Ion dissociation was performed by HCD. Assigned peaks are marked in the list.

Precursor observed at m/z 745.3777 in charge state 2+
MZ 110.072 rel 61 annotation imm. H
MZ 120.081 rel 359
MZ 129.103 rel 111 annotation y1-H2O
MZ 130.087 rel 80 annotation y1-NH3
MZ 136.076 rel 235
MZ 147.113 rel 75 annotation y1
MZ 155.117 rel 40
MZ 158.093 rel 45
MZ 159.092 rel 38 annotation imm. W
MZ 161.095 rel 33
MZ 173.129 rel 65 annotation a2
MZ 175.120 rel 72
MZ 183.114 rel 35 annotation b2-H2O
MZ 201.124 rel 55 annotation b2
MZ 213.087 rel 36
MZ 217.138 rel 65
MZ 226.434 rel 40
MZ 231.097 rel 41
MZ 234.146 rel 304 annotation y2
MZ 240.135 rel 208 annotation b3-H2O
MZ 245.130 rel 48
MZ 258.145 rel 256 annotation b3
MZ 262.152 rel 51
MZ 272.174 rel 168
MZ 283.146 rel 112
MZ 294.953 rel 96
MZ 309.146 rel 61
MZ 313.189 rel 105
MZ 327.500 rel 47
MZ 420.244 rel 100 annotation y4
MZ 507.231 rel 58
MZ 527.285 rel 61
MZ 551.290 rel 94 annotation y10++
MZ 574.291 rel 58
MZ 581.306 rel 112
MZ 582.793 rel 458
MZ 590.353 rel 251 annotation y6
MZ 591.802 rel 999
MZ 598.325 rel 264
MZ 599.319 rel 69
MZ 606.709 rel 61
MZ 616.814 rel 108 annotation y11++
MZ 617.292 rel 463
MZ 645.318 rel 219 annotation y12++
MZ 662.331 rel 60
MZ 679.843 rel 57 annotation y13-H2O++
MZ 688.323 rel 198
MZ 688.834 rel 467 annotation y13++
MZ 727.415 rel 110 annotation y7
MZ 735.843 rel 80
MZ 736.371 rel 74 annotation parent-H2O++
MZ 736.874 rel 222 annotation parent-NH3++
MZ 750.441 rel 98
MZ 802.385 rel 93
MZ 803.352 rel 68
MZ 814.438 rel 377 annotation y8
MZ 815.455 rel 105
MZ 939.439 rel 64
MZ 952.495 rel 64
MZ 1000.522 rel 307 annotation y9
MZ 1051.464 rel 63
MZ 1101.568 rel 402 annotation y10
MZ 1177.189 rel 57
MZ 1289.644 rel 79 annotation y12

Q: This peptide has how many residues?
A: It contains 14 residues.

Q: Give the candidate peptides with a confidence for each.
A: LSGMTWSHGLSVSK, 0.99

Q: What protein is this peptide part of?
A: Serpin B4 (SERPINB4, P48594), residues 314 to 327.

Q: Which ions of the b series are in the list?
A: b2 and b3.

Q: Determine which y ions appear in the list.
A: y1, y2, y4, y6, y7, y8, y9, y10, y11, y12 and y13.

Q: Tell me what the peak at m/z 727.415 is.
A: mz=727.415; ion=y7; description=the last 7 residues (HGLSVSK), charge 1+